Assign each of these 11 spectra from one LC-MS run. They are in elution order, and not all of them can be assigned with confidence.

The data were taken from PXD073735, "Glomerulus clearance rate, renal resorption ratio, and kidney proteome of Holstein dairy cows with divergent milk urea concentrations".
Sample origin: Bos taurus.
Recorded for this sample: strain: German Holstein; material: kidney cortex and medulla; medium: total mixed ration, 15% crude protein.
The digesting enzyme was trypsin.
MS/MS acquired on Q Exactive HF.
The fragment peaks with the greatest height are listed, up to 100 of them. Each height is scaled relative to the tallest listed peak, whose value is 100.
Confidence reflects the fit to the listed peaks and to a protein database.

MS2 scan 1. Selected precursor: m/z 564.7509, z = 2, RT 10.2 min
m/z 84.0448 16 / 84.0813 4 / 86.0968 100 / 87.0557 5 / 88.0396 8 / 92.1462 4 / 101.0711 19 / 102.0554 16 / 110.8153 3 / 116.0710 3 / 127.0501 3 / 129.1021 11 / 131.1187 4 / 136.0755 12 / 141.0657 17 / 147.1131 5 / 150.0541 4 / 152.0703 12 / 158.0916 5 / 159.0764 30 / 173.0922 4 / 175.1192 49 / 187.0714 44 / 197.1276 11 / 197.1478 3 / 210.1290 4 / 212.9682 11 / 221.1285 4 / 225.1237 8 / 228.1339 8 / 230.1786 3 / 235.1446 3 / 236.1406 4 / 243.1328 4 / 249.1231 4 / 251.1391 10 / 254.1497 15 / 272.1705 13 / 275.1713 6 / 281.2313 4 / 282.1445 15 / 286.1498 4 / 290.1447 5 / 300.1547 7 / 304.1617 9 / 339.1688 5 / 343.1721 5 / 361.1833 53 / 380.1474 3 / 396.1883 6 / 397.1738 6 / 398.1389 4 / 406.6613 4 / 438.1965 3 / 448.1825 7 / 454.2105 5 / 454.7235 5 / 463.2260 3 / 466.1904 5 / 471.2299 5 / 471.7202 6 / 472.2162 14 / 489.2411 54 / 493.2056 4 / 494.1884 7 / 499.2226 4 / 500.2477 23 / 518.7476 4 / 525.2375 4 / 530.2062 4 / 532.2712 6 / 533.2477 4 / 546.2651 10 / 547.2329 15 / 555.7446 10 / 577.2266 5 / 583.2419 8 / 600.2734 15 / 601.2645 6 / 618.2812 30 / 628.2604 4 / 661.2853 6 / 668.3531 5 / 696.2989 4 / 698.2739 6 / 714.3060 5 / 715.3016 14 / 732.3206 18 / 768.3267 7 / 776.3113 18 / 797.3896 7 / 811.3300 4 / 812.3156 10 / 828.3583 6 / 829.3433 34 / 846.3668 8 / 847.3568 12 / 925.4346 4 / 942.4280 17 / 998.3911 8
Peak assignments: {"175.12": "y1", "304.16": "y2", "361.18": "y3", "489.24": "y4", "618.28": "y5", "715.30": "y6", "829.34": "y7", "942.43": "y8", "471.72": "y8^2", "187.07": "b2", "300.15": "b3", "158.09": "y1-17", "286.15": "y2-18", "343.17": "y3-18", "471.23": "y4-18", "472.22": "y4-17", "600.27": "y5-18", "698.27": "y6-17", "811.33": "y7-18", "812.32": "y7-17", "406.66": "y7-17^2", "282.14": "b3-18", "396.19": "b4-18", "397.17": "b4-17", "493.21": "b5-18", "494.19": "b5-17", "159.08": "a2", "555.74": "precursor-18^2", "225.12": "int EL-18", "228.13": "int LN", "243.13": "int EL", "84.04": "immonium E-18", "86.10": "immonium L/I", "87.06": "immonium N", "101.07": "immonium Q", "102.06": "immonium E"}
Peptide: GELNN(-nh3)EQGER
Conf.: 0.45
Runners-up: GELN(-nh3)NEQGER (0.30)
Localization is not certain.
Precursor neutral mass: 1127.487 Da

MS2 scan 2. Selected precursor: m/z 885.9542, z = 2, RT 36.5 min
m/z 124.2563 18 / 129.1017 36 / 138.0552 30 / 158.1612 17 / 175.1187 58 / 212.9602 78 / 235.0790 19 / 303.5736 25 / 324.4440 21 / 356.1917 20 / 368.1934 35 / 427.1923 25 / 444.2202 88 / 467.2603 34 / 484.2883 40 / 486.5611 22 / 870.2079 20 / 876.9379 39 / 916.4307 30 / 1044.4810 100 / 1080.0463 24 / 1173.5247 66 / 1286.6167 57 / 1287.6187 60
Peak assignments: {"175.12": "y1", "444.22": "y4", "916.43": "y8", "1044.48": "y10", "1173.52": "y11", "1286.62": "y12", "484.29": "b5", "427.19": "y4-17", "368.19": "b4-17", "467.26": "b5-17", "876.94": "precursor-17^2", "356.19": "int AANV", "1287.62": "y12 M+1"}
Peptide: KAANVLEGAC(pam)GLQPGDR with an M+1 precursor
Conf.: 0.90
Molecular formula: C73H124N24O25S | Precursor neutral mass: 1769.894 Da (M+1 peak)

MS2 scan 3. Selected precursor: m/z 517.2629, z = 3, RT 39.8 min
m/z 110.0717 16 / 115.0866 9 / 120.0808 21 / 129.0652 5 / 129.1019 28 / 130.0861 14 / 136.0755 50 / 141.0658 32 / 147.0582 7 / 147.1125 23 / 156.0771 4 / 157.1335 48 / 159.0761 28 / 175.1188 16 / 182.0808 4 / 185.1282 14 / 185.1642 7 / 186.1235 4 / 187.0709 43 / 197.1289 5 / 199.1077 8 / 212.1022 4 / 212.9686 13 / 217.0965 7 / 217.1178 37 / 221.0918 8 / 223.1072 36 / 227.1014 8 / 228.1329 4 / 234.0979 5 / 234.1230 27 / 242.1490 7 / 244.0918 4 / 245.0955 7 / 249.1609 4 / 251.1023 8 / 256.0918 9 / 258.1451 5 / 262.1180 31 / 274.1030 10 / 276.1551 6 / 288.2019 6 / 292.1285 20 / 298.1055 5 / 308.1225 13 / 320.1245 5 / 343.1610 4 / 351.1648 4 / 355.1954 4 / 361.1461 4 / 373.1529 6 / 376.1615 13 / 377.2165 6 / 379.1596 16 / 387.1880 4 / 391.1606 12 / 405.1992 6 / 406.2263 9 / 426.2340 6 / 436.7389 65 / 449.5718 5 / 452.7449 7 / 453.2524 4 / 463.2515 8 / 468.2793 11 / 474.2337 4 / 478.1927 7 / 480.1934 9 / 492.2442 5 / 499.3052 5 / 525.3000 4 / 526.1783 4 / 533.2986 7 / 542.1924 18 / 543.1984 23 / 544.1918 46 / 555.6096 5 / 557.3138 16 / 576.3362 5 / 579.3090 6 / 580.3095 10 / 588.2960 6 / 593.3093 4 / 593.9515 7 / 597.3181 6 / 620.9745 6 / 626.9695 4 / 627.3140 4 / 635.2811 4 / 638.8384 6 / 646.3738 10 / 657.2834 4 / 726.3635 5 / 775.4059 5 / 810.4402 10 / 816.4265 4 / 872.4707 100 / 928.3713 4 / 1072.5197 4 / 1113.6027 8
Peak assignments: nothing assigned
Peptide: none found
Precursor neutral mass: 1548.767 Da

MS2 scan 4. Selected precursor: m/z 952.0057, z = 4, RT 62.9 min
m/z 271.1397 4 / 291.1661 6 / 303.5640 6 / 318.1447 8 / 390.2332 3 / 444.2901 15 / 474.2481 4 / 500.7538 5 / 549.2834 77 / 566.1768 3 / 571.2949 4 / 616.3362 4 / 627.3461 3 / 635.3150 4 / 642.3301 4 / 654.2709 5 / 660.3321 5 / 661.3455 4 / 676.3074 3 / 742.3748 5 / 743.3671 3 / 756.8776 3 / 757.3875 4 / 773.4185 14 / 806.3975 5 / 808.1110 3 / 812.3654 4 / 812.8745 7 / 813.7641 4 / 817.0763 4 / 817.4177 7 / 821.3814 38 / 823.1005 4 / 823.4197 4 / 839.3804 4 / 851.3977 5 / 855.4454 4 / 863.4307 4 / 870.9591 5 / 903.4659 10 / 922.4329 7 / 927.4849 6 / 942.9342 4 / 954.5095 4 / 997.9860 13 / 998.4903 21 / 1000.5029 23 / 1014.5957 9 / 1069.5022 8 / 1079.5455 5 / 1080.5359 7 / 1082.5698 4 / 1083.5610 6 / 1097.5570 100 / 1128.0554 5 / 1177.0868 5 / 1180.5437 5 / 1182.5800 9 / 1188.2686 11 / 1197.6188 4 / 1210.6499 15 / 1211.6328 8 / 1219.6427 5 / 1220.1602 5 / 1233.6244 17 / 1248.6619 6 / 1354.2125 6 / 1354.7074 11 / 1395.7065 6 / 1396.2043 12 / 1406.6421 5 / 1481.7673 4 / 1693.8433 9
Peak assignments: {"444.29": "y4", "616.34": "y6", "903.47": "y9", "1000.50": "y10", "500.75": "y10^2", "1097.56": "y11", "549.28": "y11^2", "1210.65": "y12", "1395.71": "y26^2", "1188.27": "y34^3", "1014.60": "b10", "1354.21": "b25^2", "1082.57": "b31^3", "1079.55": "y11-18", "1080.54": "y11-17", "271.14": "int GNV", "318.14": "int PGY", "1354.71": "b25^2 M+1", "1396.20": "y26^2 M+1"}
Peptide: IKPGYLGTAIPHYDVQVIDDKGNVLPPGTEGDVGIR with an M+1 precursor
Conf.: 0.65
Runners-up: IKPGYLGTAIPHYDVQVIDDKGN(deam)VLPPGTEGDVGIR (0.15); IKPGYLGTAIPHYDVQ(deam)VIDDKGNVLPPGTEGDVGIR (0.10)
The extra dalton could be deamidation or an isotope peak.
Precursor neutral mass: 3803.994 Da (M+1 peak)

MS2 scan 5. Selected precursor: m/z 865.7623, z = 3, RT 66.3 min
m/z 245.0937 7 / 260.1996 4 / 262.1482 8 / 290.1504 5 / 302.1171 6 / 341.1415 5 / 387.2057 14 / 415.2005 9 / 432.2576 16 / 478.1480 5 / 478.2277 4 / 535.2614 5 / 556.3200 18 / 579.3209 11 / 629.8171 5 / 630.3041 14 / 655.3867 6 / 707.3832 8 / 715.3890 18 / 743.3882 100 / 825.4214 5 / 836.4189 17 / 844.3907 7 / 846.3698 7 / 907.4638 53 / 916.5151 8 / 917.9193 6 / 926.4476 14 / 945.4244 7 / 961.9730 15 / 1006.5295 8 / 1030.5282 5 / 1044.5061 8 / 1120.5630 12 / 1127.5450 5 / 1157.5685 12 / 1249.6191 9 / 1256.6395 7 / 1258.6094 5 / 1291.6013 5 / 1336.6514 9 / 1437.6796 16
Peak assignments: {"262.15": "y2", "432.26": "y4", "579.32": "y5", "707.38": "y6", "836.42": "y7", "907.46": "y8", "1006.53": "y9", "1120.56": "y10", "1249.62": "y11", "1336.65": "y12", "1437.68": "y13", "926.45": "y17^2", "630.30": "b5", "743.39": "b6", "1044.51": "b9", "1157.57": "b10", "1258.61": "b11", "629.82": "b11^2", "917.92": "y17-17^2", "1030.53": "y19-18^2", "715.39": "a6", "245.09": "int PM(ox)", "302.12": "int PM(ox)G", "415.20": "int IPM(ox)G"}
Peptide: ARDC(pam)LIPM(ox)GITSENVAEQFGISR with an M+1 precursor
Conf.: 0.98
Molecular formula: C109H180N32O37S2 | Precursor neutral mass: 2594.265 Da (M+1 peak)

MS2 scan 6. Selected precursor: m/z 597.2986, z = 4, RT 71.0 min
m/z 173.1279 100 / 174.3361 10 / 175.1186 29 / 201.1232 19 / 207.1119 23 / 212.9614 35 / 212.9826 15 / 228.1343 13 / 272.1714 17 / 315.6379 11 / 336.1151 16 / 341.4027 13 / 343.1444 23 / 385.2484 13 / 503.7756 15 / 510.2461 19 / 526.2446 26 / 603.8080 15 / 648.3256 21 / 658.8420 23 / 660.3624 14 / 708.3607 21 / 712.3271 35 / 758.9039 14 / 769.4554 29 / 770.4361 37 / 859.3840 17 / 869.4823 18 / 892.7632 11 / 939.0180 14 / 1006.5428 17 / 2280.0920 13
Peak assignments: {"175.12": "y1", "272.17": "y2", "869.48": "y7", "1006.54": "y8", "503.78": "y8^2", "658.84": "y10^2", "758.90": "y12^2", "201.12": "b2", "173.13": "a2", "343.14": "int PMN"}
Peptide: SLPMNYYTVFYHVQEQLPR with an M+1 precursor
Conf.: 0.90
Molecular formula: C111H161N27O30S | Precursor neutral mass: 2385.165 Da (M+1 peak)

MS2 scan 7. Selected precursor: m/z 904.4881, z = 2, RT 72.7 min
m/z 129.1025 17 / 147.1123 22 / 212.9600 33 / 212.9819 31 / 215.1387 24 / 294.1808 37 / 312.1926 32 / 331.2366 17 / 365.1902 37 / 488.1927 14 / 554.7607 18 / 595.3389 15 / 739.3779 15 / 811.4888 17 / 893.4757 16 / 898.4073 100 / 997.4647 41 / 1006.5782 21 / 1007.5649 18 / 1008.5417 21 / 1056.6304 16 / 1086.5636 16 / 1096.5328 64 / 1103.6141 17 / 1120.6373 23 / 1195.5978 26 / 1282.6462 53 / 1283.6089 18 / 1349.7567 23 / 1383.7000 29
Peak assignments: {"365.19": "y2", "898.41": "y7", "997.46": "y8", "1096.53": "y9", "1195.60": "y10", "1282.65": "y11", "1383.70": "y12", "312.19": "b3", "811.49": "b8", "294.18": "b3-18", "595.34": "b6-18", "215.14": "int TI"}
Peptide: LPTITSVVVPTGYDW(kyn)R
Conf.: 0.90
Molecular formula: C83H130N20O25 | Precursor neutral mass: 1806.962 Da

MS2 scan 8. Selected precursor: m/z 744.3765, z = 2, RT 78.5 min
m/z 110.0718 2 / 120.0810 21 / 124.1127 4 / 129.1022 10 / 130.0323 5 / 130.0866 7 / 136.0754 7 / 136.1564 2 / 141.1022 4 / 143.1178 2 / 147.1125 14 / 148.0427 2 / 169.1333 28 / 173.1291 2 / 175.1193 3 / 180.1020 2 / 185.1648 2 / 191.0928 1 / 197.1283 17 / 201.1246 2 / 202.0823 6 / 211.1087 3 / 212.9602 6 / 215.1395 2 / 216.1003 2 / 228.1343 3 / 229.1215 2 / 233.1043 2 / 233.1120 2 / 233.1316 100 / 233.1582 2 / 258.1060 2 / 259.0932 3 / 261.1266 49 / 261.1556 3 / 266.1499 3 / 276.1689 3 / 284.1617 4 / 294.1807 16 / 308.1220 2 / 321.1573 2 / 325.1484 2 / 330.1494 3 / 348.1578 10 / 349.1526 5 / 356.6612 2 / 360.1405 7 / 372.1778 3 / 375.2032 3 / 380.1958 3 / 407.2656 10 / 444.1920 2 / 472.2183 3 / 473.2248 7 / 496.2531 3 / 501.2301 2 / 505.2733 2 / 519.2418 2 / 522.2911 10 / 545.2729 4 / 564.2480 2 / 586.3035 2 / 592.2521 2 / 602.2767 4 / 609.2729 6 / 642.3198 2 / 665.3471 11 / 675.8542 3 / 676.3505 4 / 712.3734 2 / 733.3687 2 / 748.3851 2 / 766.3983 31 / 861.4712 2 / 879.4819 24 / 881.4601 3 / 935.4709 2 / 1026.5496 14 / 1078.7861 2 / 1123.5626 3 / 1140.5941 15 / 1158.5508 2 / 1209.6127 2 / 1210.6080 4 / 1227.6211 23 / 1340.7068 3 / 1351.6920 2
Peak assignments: {"147.11": "y1", "294.18": "y2", "407.27": "y3", "522.29": "y4", "665.35": "y5", "766.40": "y6", "879.48": "y7", "1026.55": "y8", "1140.59": "y9", "1227.62": "y10", "1340.71": "y11", "261.13": "b2", "348.16": "b3", "609.27": "b5", "129.10": "y1-18", "130.09": "y1-17", "276.17": "y2-18", "748.39": "y6-18", "861.47": "y7-18", "1123.56": "y9-17", "1209.61": "y10-18", "1210.61": "y10-17", "197.13": "b2-64", "284.16": "b3-64", "330.15": "b3-18", "444.19": "b4-18", "545.27": "b5-64", "233.13": "a2", "712.37": "precursor-64^2", "173.13": "int LS-28", "201.12": "int LS", "202.08": "int SN", "215.14": "int LT", "259.09": "int E(me)D", "349.15": "int SNF", "360.14": "int TE(me)D", "372.18": "int E(me)DL", "375.20": "int NFL", "473.22": "int LTE(me)D", "519.24": "int E(me)DLF", "120.08": "immonium F"}
Peptide: M(ox)LSNFLTE(me)DLFK
Conf.: 0.90
Molecular formula: C68H106N14O21S | Precursor neutral mass: 1486.738 Da

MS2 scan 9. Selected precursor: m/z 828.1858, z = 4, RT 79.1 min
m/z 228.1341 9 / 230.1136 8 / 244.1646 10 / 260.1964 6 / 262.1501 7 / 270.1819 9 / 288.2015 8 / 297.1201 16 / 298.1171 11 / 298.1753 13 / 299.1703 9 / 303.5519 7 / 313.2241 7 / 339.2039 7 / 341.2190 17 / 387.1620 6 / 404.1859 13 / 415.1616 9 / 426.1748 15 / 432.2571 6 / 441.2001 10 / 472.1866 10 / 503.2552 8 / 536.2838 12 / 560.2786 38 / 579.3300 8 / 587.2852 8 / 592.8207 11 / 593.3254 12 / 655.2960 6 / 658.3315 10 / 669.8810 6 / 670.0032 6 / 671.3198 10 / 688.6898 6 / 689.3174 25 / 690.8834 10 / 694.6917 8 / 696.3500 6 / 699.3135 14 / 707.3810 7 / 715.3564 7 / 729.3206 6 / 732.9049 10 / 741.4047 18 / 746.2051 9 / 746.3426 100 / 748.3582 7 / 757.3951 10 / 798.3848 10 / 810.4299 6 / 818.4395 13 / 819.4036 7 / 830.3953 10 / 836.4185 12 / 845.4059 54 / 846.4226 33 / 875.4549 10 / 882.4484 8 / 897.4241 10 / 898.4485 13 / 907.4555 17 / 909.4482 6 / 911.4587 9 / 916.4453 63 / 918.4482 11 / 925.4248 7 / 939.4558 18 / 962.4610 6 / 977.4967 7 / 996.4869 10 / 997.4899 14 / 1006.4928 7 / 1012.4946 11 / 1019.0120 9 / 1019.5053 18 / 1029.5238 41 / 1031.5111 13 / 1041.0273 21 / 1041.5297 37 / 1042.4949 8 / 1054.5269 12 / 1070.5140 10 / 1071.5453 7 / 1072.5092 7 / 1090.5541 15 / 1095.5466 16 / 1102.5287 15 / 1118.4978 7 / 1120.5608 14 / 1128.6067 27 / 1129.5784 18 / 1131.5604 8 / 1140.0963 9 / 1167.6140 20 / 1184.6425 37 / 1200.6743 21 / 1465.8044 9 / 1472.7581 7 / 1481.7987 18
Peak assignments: {"404.19": "y3", "503.26": "y4", "560.28": "y5", "689.32": "y6", "746.34": "y7", "845.41": "y8", "916.45": "y9", "1029.52": "y10", "1128.61": "y11", "1041.53": "y30^3", "299.17": "b3", "1071.55": "b9", "536.28": "b9^2", "1184.64": "b10", "592.82": "b10^2", "690.88": "b12^2", "1481.80": "b13", "741.40": "b13^2", "818.44": "b15^2", "1041.03": "b20^2", "1090.55": "b21^2", "1140.10": "b22^2", "387.16": "y3-17", "671.32": "y6-18", "729.32": "y7-17", "898.45": "y9-18", "1012.49": "y10-17", "715.36": "b6-18", "1054.53": "b9-17", "1167.61": "b10-17", "732.90": "b13-17^2", "875.45": "b16-17^2", "1131.56": "b22-17^2", "228.13": "int AGV", "298.18": "int PVT", "339.20": "int LPQ", "341.22": "int IAVG", "415.16": "int PGME", "472.19": "int PGMEG", "593.33": "b10^2 M+1"}
Peptide: QGLYDRLPQLPVTPGMEGAGVVIAVGEGVNDR with an M+2 precursor
Conf.: 0.99
Molecular formula: C144H235N41O46S | Precursor neutral mass: 3308.714 Da (M+2 peak)

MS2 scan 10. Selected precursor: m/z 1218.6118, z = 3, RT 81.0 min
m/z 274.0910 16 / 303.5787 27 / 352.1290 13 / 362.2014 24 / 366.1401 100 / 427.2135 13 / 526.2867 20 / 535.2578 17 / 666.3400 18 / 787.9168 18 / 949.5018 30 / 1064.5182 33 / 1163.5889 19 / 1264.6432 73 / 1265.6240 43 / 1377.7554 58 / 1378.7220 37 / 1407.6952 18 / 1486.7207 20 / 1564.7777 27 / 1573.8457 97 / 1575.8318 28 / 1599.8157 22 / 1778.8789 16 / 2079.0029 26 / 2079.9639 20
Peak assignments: {"362.20": "y3", "949.50": "y9", "1064.52": "y10", "1163.59": "y11", "1264.64": "y12", "1573.85": "y15", "427.21": "b4", "526.29": "b5", "1486.72": "b13", "1599.82": "b14", "2079.00": "b18", "666.34": "b7-18", "352.13": "int M(ox)GF"}
Peptide: LPDTVSAIMDRWTLQM(ox)GFPVITVDTNTGTISQK with an M+2 precursor
Conf.: 0.55
Runners-up: LPDTVSAIMDRWTLQ(deam)M(ox)GFPVITVDTNTGTISQK with an M+1 precursor (0.30)
The extra dalton could be deamidation or an isotope peak.
Precursor neutral mass: 3652.814 Da (M+2 peak)

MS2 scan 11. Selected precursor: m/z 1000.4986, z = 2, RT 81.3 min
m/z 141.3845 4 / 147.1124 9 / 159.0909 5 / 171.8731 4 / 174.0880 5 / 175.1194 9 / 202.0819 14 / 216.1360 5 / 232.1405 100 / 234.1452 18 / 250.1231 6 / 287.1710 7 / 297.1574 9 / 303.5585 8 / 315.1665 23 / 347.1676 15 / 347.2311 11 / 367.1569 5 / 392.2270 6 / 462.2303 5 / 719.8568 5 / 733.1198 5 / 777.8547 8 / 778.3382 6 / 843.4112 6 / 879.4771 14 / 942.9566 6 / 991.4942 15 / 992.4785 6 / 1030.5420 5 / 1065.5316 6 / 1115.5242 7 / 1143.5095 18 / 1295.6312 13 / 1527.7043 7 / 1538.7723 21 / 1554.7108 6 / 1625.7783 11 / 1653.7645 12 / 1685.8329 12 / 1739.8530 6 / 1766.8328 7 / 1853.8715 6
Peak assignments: {"147.11": "y1", "234.15": "y2", "347.23": "y3", "1295.63": "y10", "1538.77": "y13", "1685.83": "y14", "843.41": "y14^2", "202.08": "b2", "315.17": "b3", "462.23": "b4", "1143.51": "b10", "1554.71": "b13", "1653.76": "b14", "1766.83": "b15", "1853.87": "b16", "216.14": "y2-18", "297.16": "b3-18", "174.09": "a2", "287.17": "a3", "1625.78": "a14", "991.49": "precursor-18^2", "159.09": "immonium W"}
Peptide: NSLFGSVETWPWQVLSK and a sodium ion in place of a proton (+21.982 Da), position not fixed by the fragments
Conf.: 0.90
Precursor neutral mass: 1998.983 Da